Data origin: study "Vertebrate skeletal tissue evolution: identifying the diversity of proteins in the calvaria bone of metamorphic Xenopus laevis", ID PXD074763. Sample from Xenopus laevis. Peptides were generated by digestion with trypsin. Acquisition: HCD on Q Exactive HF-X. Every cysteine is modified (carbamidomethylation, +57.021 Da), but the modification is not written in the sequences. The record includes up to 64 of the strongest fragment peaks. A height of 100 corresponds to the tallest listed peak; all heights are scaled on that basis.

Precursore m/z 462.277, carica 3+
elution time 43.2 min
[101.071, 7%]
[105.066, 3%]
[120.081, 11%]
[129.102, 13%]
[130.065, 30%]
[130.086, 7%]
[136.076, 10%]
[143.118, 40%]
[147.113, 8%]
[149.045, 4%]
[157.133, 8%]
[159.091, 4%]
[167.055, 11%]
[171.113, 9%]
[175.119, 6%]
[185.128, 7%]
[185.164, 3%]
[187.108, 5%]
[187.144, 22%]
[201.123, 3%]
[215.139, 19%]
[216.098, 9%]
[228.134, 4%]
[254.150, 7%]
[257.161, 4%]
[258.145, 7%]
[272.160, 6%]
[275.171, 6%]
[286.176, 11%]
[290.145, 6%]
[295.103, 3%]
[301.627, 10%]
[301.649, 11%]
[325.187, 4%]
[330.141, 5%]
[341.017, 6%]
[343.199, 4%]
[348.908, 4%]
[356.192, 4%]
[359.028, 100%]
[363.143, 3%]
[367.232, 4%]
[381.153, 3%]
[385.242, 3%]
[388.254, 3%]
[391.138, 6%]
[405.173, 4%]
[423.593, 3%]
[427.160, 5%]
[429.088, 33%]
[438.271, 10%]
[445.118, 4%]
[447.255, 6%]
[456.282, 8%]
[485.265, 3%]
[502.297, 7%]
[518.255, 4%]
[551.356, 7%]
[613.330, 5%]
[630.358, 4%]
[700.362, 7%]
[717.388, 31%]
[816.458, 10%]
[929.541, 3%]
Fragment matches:
y1 +K: 147.11
y2 +Q: 275.17
y3 +L: 388.25
y4 +N: 502.30
y5 +Q: 630.36
y6 +S: 717.39
y7 +V: 816.46
y8 +I: 929.54
b2 +GL: 171.11
b3 +T: 272.16
b4 +L: 385.24
b5 +A: 456.28
y1-H2O: 129.10
y1-NH3: 130.09
y2-H2O: 257.16
y2-NH3: 258.15
y5-NH3: 613.33
y6-NH3: 700.36
b3-H2O: 254.15
b4-H2O: 367.23
b5-H2O: 438.27
b6-H2O: 551.36
a2: 143.12
TLA internal: 286.18
SQN internal: 330.14
QNL internal: 356.19
Imm-Q: 101.07
Leading candidate: GLTLAIVSQNLQK
Confidence: near certain
Competing matches: nothing close
Molecular formula: C61H109N17O19
Calculated mass: 1383.8086 Da
Share of listed intensity explained: 39%
Cleavages seen: 11 of 12
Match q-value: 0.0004
Order not shown by the fragments: G1-L2